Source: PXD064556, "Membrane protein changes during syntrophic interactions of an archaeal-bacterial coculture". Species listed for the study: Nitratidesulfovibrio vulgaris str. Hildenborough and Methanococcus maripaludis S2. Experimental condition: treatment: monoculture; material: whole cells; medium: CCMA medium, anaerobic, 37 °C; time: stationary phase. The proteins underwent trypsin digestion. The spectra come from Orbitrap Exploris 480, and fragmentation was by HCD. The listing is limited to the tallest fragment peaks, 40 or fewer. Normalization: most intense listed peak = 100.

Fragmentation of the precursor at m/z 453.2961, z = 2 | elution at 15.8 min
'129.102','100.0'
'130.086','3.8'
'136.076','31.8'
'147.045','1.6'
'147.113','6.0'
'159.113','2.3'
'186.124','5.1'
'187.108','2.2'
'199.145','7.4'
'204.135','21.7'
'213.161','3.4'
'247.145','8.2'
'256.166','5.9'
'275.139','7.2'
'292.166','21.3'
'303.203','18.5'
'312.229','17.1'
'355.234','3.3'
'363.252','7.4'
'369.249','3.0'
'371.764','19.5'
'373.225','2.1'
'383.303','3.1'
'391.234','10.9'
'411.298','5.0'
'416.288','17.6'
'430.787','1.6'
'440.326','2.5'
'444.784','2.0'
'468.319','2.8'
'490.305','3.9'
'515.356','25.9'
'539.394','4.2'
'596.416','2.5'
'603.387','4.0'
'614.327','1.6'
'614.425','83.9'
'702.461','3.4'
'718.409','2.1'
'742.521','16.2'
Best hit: YKVVLVGK
Probability: 99%
Formula: C44H76N10O10
Calculated monoisotopic mass: 904.5746 Da
Error: +3.4 ppm
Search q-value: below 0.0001
Species: Methanococcus maripaludis
Order not fixed by the main ion series: none
Matched peaks:
mz,ion
147.113,y1
204.135,y2
303.203,y3
416.288,y4
515.356,y5
614.425,y6
742.521,y7
371.764,y7 2+
292.166,b2
391.234,b3
490.305,b4
603.387,b5
702.461,b6
129.102,y1-H2O
130.086,y1-NH3
186.124,y2-H2O
187.108,y2-NH3
363.252,y7-NH3 2+
275.139,b2-NH3
373.225,b3-H2O
444.784,parent-NH3 2+
199.145,internal VV
213.161,internal VL
312.229,internal VVL
369.249,internal VLVG
411.298,internal VVLV
440.326,internal KVVL
136.076,immonium Y